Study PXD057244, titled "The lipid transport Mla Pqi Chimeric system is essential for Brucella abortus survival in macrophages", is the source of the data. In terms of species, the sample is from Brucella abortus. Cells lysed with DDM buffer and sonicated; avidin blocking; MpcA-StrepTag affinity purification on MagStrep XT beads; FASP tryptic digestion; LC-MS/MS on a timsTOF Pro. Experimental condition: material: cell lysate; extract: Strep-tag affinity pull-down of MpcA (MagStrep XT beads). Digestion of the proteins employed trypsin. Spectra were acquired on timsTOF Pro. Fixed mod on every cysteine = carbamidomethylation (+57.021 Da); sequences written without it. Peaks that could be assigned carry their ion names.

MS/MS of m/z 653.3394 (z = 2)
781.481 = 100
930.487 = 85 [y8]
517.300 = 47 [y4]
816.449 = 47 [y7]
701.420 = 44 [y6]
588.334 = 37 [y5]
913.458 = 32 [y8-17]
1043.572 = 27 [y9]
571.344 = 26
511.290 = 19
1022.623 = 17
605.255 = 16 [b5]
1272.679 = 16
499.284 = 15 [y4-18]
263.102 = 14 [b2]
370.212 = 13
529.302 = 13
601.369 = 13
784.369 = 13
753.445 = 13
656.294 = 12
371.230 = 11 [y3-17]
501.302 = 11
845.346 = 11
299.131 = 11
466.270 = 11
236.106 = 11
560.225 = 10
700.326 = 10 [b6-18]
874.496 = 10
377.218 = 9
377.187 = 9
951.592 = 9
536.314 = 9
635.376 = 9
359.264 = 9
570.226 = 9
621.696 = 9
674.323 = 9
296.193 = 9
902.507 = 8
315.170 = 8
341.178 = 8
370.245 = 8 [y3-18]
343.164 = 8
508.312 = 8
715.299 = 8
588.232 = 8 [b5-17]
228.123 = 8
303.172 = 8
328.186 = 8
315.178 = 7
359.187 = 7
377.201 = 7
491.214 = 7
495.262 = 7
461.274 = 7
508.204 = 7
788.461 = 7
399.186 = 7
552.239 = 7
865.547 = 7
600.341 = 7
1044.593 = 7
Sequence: FDLNDLAEQLK, secure
Modified residues: none; Chemical formula: C58H92N14O20; Intensity explained: 41%; Cleavages seen: 6 of 10; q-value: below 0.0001; Source protein: Signal recognition particle protein (ffh, Q57B63); Protein positions: 328-338; Taxon: Brucella abortus; Precursor neutral mass: 1304.664 Da